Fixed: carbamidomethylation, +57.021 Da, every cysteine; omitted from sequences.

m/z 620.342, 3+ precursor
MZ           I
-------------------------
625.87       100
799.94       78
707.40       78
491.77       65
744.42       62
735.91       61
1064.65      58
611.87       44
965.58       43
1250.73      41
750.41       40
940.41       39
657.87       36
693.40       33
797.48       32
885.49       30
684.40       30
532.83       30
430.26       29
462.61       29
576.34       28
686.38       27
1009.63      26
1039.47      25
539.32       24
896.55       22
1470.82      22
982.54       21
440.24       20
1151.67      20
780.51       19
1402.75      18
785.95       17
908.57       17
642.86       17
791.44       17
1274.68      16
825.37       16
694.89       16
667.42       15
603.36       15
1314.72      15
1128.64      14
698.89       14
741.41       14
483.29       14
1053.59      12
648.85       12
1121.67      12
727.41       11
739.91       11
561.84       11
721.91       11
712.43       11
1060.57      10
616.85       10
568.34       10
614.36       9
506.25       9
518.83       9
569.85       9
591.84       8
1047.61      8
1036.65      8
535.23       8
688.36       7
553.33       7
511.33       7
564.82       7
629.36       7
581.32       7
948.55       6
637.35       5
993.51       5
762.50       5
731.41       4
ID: VPKDVKIQGVWYGQLE (0.50); else VPKDVKIQGVWYGQIE (0.50)
Measured neutral mass: 1858.004 Da
Annotation for the first candidate: b5 = 539.32, b6 = 667.42, b7 = 780.51, b8 = 908.57, b9 = 965.58, b9++ = 483.29, b10 = 1064.65, b10++ = 532.83, b11 = 1250.73, b11++ = 625.87, b12++ = 707.40, b13 = 1470.82, b13++ = 735.91, b14++ = 799.94, y12-NH3 = 1402.75, b7-H2O = 762.50, b9-NH3 = 948.55, b10-NH3 = 1047.61, b12-NH3++ = 698.89, b13-NH3++ = 727.41, b14-NH3++ = 791.44, a5 = 511.33

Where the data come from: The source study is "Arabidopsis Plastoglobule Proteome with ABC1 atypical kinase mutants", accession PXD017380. The sample under study is from Arabidopsis thaliana. Digestion protease: trypsin. These spectra were measured on Q Exactive.